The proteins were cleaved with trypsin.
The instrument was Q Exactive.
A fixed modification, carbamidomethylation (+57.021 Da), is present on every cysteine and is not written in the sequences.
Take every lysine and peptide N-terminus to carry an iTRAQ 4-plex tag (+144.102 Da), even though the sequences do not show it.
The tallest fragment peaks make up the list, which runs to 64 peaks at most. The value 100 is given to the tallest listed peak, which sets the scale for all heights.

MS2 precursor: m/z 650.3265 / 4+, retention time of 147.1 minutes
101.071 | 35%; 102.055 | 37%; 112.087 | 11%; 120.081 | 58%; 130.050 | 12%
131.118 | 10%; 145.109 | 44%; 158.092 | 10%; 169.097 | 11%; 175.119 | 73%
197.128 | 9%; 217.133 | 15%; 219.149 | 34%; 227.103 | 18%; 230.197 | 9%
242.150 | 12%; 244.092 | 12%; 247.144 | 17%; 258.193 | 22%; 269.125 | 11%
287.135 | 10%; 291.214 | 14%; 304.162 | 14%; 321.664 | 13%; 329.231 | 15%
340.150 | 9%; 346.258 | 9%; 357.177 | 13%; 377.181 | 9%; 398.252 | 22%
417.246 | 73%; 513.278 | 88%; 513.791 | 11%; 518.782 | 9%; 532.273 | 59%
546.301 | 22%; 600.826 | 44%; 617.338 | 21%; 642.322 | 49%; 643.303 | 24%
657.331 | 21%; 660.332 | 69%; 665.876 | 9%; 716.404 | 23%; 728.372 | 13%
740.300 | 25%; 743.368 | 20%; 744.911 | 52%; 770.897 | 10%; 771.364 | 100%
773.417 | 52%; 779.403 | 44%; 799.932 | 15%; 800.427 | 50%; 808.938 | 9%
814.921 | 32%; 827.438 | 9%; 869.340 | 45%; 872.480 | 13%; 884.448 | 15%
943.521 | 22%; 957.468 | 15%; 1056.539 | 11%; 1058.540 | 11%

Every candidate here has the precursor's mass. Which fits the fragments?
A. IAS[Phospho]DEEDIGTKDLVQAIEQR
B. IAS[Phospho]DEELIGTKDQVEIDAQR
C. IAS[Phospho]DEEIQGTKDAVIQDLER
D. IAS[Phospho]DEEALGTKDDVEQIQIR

(C)
Matched b and y ions stand at 5 for A, 6 for B, 17 for C and 7 for D.

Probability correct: 0.99
Marked peaks: y1 +R (175.119); y2 +E (304.162); y3 +L (417.246); y4 +D (532.273); y5 +Q (660.332); y6 +I (773.417); y7 +V (872.480); y8 +A (943.521); y9 +D (1058.540); y10++ +K (665.876); y11++ +T (716.404); y12++ +G (744.911); y13++ +Q (808.938); b1 +I (258.193); b2 +A (329.231); b5 +S[Phospho]DE (740.300); b6 +E (869.340); y1-NH3 (158.092); y2-NH3 (287.135); y5-NH3 (643.303); y5-H2O++ (321.664); y13-H2O++ (799.932); y13-NH3++ (800.427); b3-H3PO4 (398.252); b4-H3PO4 (513.278); b5-H3PO4 (642.322); b6-H3PO4 (771.364); b7-H3PO4 (884.448); b12-H3PO4++ (779.403); b13-H3PO4++ (814.921); a1 (230.197); int. IQ (242.150); int. QD (244.092); int. IQD (357.177); int. GTKD (546.301); imm Q (101.071); imm E (102.055); imm R-NH3 (112.087); whole tag (145.109)